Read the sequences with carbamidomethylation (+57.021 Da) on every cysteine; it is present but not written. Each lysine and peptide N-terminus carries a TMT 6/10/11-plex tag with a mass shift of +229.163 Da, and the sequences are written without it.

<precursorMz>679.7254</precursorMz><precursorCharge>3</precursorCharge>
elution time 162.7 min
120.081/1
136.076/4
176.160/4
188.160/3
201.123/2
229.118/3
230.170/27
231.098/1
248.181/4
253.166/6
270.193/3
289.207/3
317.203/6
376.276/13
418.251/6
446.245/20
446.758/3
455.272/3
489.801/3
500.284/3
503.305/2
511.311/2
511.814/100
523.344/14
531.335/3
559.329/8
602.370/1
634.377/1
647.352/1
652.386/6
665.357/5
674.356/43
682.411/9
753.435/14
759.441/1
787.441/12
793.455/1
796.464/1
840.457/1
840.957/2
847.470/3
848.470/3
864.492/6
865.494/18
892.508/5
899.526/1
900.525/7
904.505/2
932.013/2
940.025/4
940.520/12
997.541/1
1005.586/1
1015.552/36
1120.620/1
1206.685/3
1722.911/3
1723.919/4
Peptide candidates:
1. SEIDLLDIRTEFK 99%
Modified residues: only the fixed ones; Molecular formula: C86[13C]8H155N19[15N]2O28; Calculated mass: 2036.1560 Da; Precursor mass error: -0.8 ppm; Intensity explained: 78%; Bond coverage: 12 of 12; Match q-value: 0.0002; Source protein: Annexin A3 (ANXA3, P12429); Position in protein: 280-292; Order not shown by the fragments: none
Assigned peaks: {"y6^2+": 511.81, "b4": 674.36, "b7": 1015.55, "intact tag": 230.17, "b2": 446.25, "y2": 523.34, "y4": 753.44, "y1": 376.28, "b5": 787.44, "y9^2+": 682.41, "b3": 559.33, "b6": 900.53, "y3": 652.39, "a2": 418.25, "b1": 317.20, "y5-NH3": 892.51, "internal-IR": 270.19, "internal-IRTE": 500.28, "y5-NH3^2+": 446.76, "a3": 531.34, "a1": 289.21, "y5^2+": 455.27, "internal-ID": 229.12, "internal-ID-CO": 201.12, "y6-NH3^2+": 503.31, "y3-H2O": 634.38, "b7-H2O": 997.54, "y11^2+": 796.46, "y6-NH3": 1005.59, "imm. F": 120.08, "y7-NH3": 1120.62, "a5": 759.44, "internal-TE": 231.10}

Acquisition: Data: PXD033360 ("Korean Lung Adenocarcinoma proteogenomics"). Sample organism: Homo sapiens. Experimental condition: material: lung tissue; clinical group: never-smoker lung adenocarcinoma without EGFR or ALK alteration; extract: tryptic peptides, high-pH reversed-phase fraction, global proteome; fraction: 16. Protease used: trypsin. Instrument and fragmentation method: Q Exactive, HCD.